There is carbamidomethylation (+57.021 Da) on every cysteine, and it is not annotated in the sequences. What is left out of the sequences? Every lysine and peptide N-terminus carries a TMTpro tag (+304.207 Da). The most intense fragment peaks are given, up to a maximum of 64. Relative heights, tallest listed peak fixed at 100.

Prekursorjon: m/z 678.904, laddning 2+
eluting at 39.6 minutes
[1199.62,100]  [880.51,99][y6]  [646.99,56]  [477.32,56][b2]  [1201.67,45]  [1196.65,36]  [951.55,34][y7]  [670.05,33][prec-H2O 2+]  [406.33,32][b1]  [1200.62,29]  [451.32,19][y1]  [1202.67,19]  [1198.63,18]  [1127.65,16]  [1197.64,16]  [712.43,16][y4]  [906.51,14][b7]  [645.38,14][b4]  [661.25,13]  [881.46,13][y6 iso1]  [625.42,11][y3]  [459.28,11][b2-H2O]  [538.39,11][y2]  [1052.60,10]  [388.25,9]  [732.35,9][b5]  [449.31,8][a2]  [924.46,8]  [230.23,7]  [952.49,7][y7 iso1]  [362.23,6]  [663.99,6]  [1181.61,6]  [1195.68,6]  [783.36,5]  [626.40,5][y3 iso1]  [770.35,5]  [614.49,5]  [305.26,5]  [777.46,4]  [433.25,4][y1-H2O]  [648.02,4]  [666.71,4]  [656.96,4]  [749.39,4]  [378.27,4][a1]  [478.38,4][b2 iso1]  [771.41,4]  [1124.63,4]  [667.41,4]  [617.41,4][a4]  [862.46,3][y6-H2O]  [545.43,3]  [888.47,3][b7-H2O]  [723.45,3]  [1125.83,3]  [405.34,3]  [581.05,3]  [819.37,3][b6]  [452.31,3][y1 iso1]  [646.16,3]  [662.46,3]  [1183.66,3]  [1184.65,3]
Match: TAPASSSK
Confidence: very strong
Modified residues: only the fixed ones
Matched intensity: 46%
Cleavages seen: 6 of 7
Protein: Proliferation marker protein Ki-67 (MKI67, P46013)
Position in protein: 601-608

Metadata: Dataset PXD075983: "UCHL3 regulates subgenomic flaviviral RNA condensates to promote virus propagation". This sample is of Homo sapiens origin. Sample details: strain: HEK293; material: streptavidin pulldown of cell lysate; extract: biotinylated proteins (BASU proximity labelling, streptavidin enrichment); mixed conditions: ZIKV sfRNA-BoxB or control RNA motif, Zika virus or mock infection. Digestion: trypsin. Data were collected with CID fragmentation on Q Exactive HF. The fragment scans are low resolution (about ±0.5 m/z).